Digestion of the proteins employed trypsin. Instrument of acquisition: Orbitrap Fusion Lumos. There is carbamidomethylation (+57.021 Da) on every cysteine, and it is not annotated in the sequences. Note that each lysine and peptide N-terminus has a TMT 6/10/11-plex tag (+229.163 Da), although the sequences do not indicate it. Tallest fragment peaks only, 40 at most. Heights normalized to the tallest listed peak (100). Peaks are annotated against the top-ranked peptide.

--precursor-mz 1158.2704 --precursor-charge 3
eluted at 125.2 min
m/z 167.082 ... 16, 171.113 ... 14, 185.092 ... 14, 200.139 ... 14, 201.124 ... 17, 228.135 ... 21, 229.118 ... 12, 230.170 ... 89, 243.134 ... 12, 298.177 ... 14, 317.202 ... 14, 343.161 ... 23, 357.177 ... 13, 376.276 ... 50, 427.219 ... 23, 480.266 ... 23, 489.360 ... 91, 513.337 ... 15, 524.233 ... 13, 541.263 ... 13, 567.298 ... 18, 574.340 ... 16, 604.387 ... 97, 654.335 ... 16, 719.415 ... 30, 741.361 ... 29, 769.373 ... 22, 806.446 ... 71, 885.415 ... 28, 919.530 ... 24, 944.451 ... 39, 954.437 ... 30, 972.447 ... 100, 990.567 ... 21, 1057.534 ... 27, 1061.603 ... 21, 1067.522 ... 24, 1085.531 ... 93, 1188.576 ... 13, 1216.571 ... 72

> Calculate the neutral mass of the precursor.
Neutral mass = 3 × (m/z − 1.00728) = 3471.789 Da.

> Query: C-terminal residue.
K = lysine.

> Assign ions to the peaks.
376.276 (y1); 489.360 (y2); 604.387 (y3); 719.415 (y4); 806.446 (y5); 919.530 (y6); 990.567 (y7); 1061.603 (y8); 317.202 (b1); 480.266 (b2); 567.298 (b3); 654.335 (b4); 741.361 (b5); 885.415 (b7); 972.447 (b8); 1085.531 (b9); 1216.571 (b10); 954.437 (b8-H2O); 1067.522 (b9-H2O); 944.451 (a8); 1057.534 (a9); 1188.576 (a10); 167.082 (int(PS-H2O)); 171.113 (int(VA)); 185.092 (int(PS)); 200.139 (int(NL-CO)); 201.124 (int(SL)); 228.135 (int(NL)); 229.118 (int(LD)); 243.134 (int(LE)); 298.177 (int(PSL)); 343.161 (int(NLD)); 357.177 (int(LEN)); 427.219 (int(PSLE)); 541.263 (int(PSLEN)); 230.170 (intact tag)

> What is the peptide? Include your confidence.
{"SYSSSSGSLMPSLENLDLSQVAAISN[Deamidated]DLK": "high, 99%"}

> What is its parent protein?
Neurofilament light polypeptide (Nefl, P08551), residues 56 to 84.

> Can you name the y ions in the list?
y1, y2, y3, y4, y5, y6, y7 and y8.